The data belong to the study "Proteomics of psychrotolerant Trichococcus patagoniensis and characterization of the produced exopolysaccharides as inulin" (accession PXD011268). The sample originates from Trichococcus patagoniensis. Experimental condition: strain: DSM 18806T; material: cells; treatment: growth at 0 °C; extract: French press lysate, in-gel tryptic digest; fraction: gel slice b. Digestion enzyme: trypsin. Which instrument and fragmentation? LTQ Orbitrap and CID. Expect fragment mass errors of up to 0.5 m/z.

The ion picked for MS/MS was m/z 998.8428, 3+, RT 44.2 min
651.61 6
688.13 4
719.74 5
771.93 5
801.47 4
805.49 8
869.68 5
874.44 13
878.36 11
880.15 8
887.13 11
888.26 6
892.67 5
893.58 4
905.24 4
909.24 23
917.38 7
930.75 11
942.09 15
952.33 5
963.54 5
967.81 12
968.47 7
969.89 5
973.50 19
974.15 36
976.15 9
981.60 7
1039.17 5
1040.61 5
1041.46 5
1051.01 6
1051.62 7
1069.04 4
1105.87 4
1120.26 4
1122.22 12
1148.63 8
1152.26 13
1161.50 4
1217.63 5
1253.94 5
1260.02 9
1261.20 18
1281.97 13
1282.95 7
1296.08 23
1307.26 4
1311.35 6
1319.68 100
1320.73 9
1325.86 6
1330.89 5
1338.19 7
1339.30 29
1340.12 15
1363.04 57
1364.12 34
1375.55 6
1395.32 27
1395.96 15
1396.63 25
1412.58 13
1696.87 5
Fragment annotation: y8 (805.49); y18^2 (976.15); y24^2 (1319.68); y25^2 +S (1363.04); y25^3 (909.24); y26^2 +V (1412.58); y26^3 (942.09); b19^2 (1039.17); b21^2 +II (1152.26); b23^2 +TD (1260.02); b25^2 +SA (1339.30); b26^2 +I (1395.96); b27^3 +E (974.15)
Proposed peptide: GLVSPDM[Oxidation]LTNDIQMKKAMSIITDSAIEG (45%) / GLVSPDMLTNDIQM[Oxidation]KKAMSIITDSAIEG (35%) / GLVSPDMLTNDIQMKKAM[Oxidation]SIITDSAIEG (5%)
The fragments leave the site open.
Neutral mass: 2993.507 Da